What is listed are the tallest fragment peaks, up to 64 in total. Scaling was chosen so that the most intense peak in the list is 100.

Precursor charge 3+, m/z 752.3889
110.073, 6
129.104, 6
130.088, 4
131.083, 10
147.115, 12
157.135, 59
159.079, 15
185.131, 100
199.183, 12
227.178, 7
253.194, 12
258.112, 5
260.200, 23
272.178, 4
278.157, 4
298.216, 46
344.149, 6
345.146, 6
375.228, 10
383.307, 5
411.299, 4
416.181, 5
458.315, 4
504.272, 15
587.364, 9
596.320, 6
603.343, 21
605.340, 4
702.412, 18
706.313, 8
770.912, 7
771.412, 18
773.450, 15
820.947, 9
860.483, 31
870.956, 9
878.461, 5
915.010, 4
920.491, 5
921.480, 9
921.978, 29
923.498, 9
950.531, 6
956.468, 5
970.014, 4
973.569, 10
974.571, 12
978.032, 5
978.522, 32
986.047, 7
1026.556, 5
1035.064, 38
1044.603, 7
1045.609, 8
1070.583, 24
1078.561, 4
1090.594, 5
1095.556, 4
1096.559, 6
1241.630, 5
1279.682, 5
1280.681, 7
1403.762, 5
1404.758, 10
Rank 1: SAADAVADITVSVVHLPSEDMK
How sure: 0.90
Also possible: none in contention
PTMs: none | Calculated monoisotopic mass: 2254.1151 Da | Share of listed intensity explained: 12% | Measured neutral mass: 2254.145 Da | Stretches of unproven order: S1-A2, A3-D4, A7-V11, S12-V14, H15-L16, P17-D20
Peak assignments: y1+ = 147.115 | y2+ = 278.157 | y6+ = 706.313 | y8+ = 956.468 | y11+ = 1241.630 | y16++ = 870.956 | y17++ = 920.491 | b2+ = 159.079 | b4+ = 345.146 | b5+ = 416.181 | y1-H2O+ = 129.104 | y1-NH3+ = 130.088 | a2+ = 131.083 | immonium H = 110.073
Another precursor seems to contribute: IALLSDVHGNSTALSAVVEDLK, 3+, precursor 751.42. Ions: b2+ = 185.131 | y2+ = 260.200 | b3+ = 298.216 | y3+ = 375.228 | b4+ = 411.299 | y4+ = 504.272 | y5+ = 603.343 | y6+ = 702.412 | y7+ = 773.450 | y8+ = 860.483 | y9+ = 973.569 | y10+ = 1044.603 | b13+ = 1279.682 | y14+ = 1403.762

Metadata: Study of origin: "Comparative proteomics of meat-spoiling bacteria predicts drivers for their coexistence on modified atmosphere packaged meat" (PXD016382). The peptides come from proteins digested with trypsin. The spectra come from Q Exactive HF-X, and fragmentation was by HCD.